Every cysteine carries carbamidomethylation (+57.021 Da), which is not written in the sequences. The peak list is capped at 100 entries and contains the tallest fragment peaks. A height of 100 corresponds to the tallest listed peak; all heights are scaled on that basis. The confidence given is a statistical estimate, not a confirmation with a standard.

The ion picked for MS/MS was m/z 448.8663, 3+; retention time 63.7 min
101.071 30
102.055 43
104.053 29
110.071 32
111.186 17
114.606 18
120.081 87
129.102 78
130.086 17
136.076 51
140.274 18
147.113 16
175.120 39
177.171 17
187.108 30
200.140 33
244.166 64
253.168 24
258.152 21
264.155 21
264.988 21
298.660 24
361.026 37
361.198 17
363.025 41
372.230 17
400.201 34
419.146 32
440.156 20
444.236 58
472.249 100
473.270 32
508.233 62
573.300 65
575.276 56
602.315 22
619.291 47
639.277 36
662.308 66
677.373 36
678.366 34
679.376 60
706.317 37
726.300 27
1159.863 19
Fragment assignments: {"104.053": "imm M", "253.168": "b2-NH3", "361.198": "y2", "444.236": "y3-CH4SO", "472.249": "b4", "508.233": "y3", "575.276": "y4-CH4SO", "619.291": "b5", "639.277": "y4", "662.308": "y5-CH4SO", "706.317": "b6", "726.300": "y5"}
Best match: IRSDM[+15.9949]SMM[+15.9949]RW
Confidence: 0.85
Lower-ranked matches: IRSDM[+15.9949]SM[+15.9949]MRW, 0.10
The peaks do not settle the modification site.
Error: -1.0 ppm | Bonds covered: 5 of 9 | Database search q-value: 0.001 | Precursor neutral mass: 1343.577 Da | Order taken from the database: I1-D4, R9-W10

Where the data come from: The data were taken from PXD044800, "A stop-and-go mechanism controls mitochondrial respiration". Source species: Saccharomyces cerevisiae. The proteins were cleaved with trypsin. Mass spectrometer: Orbitrap Exploris 480.